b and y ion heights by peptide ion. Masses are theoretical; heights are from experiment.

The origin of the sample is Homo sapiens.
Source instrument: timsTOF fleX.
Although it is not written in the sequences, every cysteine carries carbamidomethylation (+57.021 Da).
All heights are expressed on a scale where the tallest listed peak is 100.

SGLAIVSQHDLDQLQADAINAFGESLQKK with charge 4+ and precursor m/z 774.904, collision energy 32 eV
258.145 ... 27 = b3+
329.182 ... 61 = b4+
442.266 ... 74 = b5+
541.334 ... 74 = b6+
561.301 ... 100 = y10++
653.362 ... 35 = y12++
710.875 ... 67 = y13++
746.394 ... 64 = y14++
789.446 ... 31 = y7+
803.415 ... 40 = b15++
1007.552 ... 66 = y9+
1045.050 ... 56 = y19++
1081.048 ... 68 = b21++

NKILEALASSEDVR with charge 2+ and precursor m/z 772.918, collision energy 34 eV
356.229 ... 68 = b3+
598.356 ... 32 = b5+
853.514 ... 10 = b8+
947.479 ... 60 = y9+
1076.522 ... 99 = y10+
1189.606 ... 29 = y11+
1302.690 ... 100 = y12+

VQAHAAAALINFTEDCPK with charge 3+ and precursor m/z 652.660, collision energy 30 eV
244.166 ... 42 = y2+
360.693 ... 47 = b8++
404.196 ... 29 = y3+
417.235 ... 45 = b9++
473.777 ... 53 = b10++
505.716 ... 53 = y8++
507.267 ... 23 = b5+
519.223 ... 29 = y4+
530.799 ... 53 = b11++
578.305 ... 26 = b6+
604.333 ... 38 = b12++
648.266 ... 51 = y5+
649.342 ... 22 = b7+
720.379 ... 47 = b8+
749.313 ... 100 = y6+
833.463 ... 90 = b9+
896.382 ... 64 = y7+
946.547 ... 44 = b10+
1010.425 ... 45 = y8+
1060.590 ... 6 = b11+
1123.509 ... 7 = y9+

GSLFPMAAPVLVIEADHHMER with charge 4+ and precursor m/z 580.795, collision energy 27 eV
569.259 ... 70 = y9++
618.793 ... 68 = y10++
704.344 ... 30 = b7+
724.869 ... 69 = y12++
773.396 ... 26 = y13++
775.381 ... 9 = b8+
844.433 ... 100 = y15++
895.384 ... 36 = y7+
1024.427 ... 35 = y8+
1137.511 ... 74 = y9+
1183.654 ... 26 = b12+
1236.579 ... 32 = y10+

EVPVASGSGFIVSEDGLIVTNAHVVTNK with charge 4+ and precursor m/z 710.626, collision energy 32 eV
362.203 ... 15 = y3+
461.272 ... 31 = y4+
492.267 ... 29 = y9++
496.277 ... 36 = b5+
541.801 ... 39 = y10++
560.340 ... 34 = y5+
583.309 ... 27 = b6+
598.343 ... 37 = y11++
683.396 ... 47 = y13++
697.399 ... 22 = y6+
727.362 ... 5 = b8+
740.910 ... 24 = y14++
768.436 ... 27 = y7+
784.384 ... 12 = b9+
805.431 ... 31 = y15++
848.947 ... 100 = y16++
882.479 ... 8 = y8+
898.481 ... 42 = y17++
931.452 ... 29 = b10+
955.023 ... 33 = y18++
983.527 ... 28 = y9+
1044.536 ... 4 = b11+
1082.595 ... 25 = y10+
1143.604 ... 19 = b12+
1172.611 ... 25 = y23++
1195.679 ... 14 = y11+

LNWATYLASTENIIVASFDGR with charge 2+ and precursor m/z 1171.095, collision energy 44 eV
347.167 ... 73 = y3+
652.305 ... 48 = y6+
749.362 ... 43 = b6+
751.373 ... 13 = y7+
862.446 ... 10 = b7+
864.457 ... 48 = y8+
933.483 ... 100 = b8+
1220.627 ... 10 = y11+

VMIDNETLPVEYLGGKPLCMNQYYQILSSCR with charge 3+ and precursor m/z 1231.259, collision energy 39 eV
422.182 ... 57 = y3+
509.214 ... 63 = y4+
622.298 ... 60 = y5+
863.440 ... 58 = y7+
916.444 ... 47 = b8+
966.942 ... 22 = y15++
1030.989 ... 74 = y16++
1189.567 ... 100 = y9+
1388.666 ... 31 = y23++

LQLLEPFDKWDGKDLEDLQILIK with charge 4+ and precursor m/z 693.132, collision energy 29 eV
242.150 ... 88 = b2+
468.318 ... 26 = b4+
597.361 ... 35 = b5+
614.424 ... 60 = y5+
692.906 ... 93 = y12++
694.413 ... 12 = b6+
727.508 ... 100 = y6+
842.535 ... 48 = y7+
843.430 ... 79 = b14++
843.459 ... 98 = y14++
956.509 ... 64 = b8+
971.577 ... 74 = y8+
1078.549 ... 72 = b18++
1084.661 ... 16 = y9+
1087.081 ... 56 = y18++
1151.602 ... 23 = y19++

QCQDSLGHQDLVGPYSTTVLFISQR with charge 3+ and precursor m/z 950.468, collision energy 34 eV
390.210 ... 46 = y3+
503.294 ... 22 = y4+
650.362 ... 63 = y5+
691.312 ... 51 = b12++
706.383 ... 89 = y12++
734.893 ... 65 = y13++
763.446 ... 66 = y6+
849.881 ... 72 = b15++
893.397 ... 47 = b16++
943.921 ... 75 = b17++
962.512 ... 51 = y17++
963.562 ... 28 = y8+
1064.610 ... 13 = y9+
1116.095 ... 100 = y20++
1230.597 ... 61 = b22++
1281.153 ... 63 = y23++
1411.758 ... 24 = y12+
1438.638 ... 79 = b13+

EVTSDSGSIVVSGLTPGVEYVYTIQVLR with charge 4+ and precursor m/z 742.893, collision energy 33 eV
387.271 ... 39 = y3+
496.300 ... 62 = y8++
515.330 ... 48 = y4+
729.462 ... 69 = y6+
763.310 ... 72 = b8+
768.925 ... 100 = y13++
876.395 ... 85 = b9+
892.525 ... 72 = y7+
975.463 ... 49 = b10+

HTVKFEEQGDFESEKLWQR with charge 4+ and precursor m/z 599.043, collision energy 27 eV
371.698 ... 100 = b6++
473.759 ... 53 = y7++
489.257 ... 56 = y3+
586.273 ... 68 = b10++
602.341 ... 67 = y4+
611.814 ... 62 = y9++
613.346 ... 37 = b5+
659.807 ... 37 = b11++
697.839 ... 9 = y11++
724.328 ... 62 = b12++
730.436 ... 56 = y5+
742.388 ... 34 = b6+
761.868 ... 71 = y12++
946.510 ... 54 = y7+
964.445 ... 56 = y15++
1028.492 ... 28 = y16++

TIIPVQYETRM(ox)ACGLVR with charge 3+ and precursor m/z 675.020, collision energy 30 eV
604.324 ... 24 = y5+
674.850 ... 18 = b11++
675.361 ... 48 = y6+
750.358 ... 34 = y12++
799.893 ... 46 = y13++
822.396 ... 19 = y7+
848.419 ... 100 = y14++
904.961 ... 44 = y15++
1499.709 ... 6 = y12+

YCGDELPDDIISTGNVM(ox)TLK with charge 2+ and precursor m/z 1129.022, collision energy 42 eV
496.150 ... 65 = b4+
508.280 ... 60 = y4+
607.348 ... 29 = y5+
625.192 ... 30 = b5+
738.276 ... 79 = b6+
778.413 ... 100 = y7+
879.460 ... 59 = y8+
966.492 ... 71 = y9+
1065.383 ... 32 = b9+
1079.577 ... 35 = y10+
1178.467 ... 13 = b10+
1291.551 ... 68 = b11+
1307.688 ... 43 = y12+
1378.583 ... 84 = b12+
1632.851 ... 29 = y15+

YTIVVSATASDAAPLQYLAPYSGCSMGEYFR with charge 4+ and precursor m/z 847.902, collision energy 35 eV
477.271 ... 28 = b4+
576.339 ... 82 = b5+
614.293 ... 46 = y4+
671.315 ... 13 = y5+
762.816 ... 86 = y13++
889.387 ... 34 = y7+
1069.987 ... 38 = y18++
1105.506 ... 100 = y19++
1106.439 ... 23 = y9+
1193.471 ... 27 = y10+